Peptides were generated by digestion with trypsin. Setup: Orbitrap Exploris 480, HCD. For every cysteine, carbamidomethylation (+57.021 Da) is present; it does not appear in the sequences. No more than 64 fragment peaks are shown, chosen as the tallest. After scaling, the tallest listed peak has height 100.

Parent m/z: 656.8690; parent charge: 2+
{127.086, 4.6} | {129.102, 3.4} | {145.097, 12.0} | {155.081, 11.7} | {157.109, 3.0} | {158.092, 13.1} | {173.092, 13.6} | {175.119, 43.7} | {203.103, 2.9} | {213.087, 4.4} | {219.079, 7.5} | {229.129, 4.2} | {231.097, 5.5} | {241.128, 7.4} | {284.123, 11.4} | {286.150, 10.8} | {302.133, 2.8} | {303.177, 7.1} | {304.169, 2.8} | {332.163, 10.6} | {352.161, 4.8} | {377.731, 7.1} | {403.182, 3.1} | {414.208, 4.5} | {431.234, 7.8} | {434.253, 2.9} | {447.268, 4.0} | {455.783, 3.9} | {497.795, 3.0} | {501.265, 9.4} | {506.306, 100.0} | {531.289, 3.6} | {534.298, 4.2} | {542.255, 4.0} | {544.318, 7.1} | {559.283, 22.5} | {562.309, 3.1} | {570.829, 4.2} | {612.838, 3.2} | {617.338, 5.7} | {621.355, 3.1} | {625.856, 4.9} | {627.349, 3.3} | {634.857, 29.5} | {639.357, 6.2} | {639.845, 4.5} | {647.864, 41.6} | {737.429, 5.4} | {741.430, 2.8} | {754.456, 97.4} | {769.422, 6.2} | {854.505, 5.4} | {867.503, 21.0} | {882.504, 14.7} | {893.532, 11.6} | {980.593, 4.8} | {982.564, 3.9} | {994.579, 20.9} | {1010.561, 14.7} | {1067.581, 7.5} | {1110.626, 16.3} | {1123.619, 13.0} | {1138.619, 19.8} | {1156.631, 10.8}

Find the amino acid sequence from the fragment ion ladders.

Given a precursor m/z of 656.8690 and a charge of 2+, the neutral mass equals 1311.723 Da.

The y-ion series, read from the C-terminus, with a start of 19.018 (water plus a proton):
y1 175.119: +156.101 = R
y? 303.177: +128.058 = a gap consistent with Q, or A + G
y? 431.234: +128.057 = Q
y? 544.318: +113.084 = L/I
y? 754.456: +210.138 = a gap consistent with L/I + P
MH+ exceeds the last y ion by 558.27, corresponding to residues left unassigned

From a start of one proton (1.007), the b ions read from the N-terminal end:
b2 173.092: +172.085 = a gap consistent with A + T
b3 302.133: +129.041 = E
b4 403.182: +101.049 = T
b5 559.283: +156.101 = R
b7 769.422: +210.139 = a gap consistent with L/I + P
b8 882.504: +113.082 = L/I
b9 1010.561: +128.057 = Q
b10 1067.581: +57.020 = G
b11 1138.619: +71.038 = A
Difference between MH+ less water and the last b ion: 156.10 = R

Result: <gap 172.085>ETR<gap 210.139>LQGAR, incomplete where a mass is shown. L is written for L/I.

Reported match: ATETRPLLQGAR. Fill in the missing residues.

172.085 = AT (calculated 172.085)
210.139 = PL (calculated 210.137)
Its calculated mass is 1311.726 Da, and the precursor gives 1311.723.

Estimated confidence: firm
Explained peaks:
mz,ion
145.10,a2
155.08,b2-H2O
157.11,y1-H2O
158.09,y1-NH3
173.09,b2
175.12,y1
203.10,int(TE-CO)
213.09,int(TE-H2O)
229.13,y2-NH3
231.10,int(TE)
284.12,b3-H2O
286.15,y3-NH3
302.13,b3
303.18,y3
377.73,y7++
403.18,b4
414.21,y4-NH3
431.23,y4
447.27,y8-NH3++
455.78,y8++
497.80,y9-NH3++
506.31,y9++
531.29,a5
534.30,b10++
542.26,b5-NH3
544.32,y5
559.28,b5
562.31,y10-NH3++
570.83,y10++
612.84,y11-NH3++
621.36,y11++
647.86,p-H2O++
737.43,y7-NH3
741.43,a7
754.46,y7
769.42,b7
854.51,a8
882.50,b8
893.53,y8-NH3
982.56,a9
994.58,y9-NH3
1010.56,b9
1067.58,b10
1110.63,a11
1123.62,y10-NH3
1138.62,b11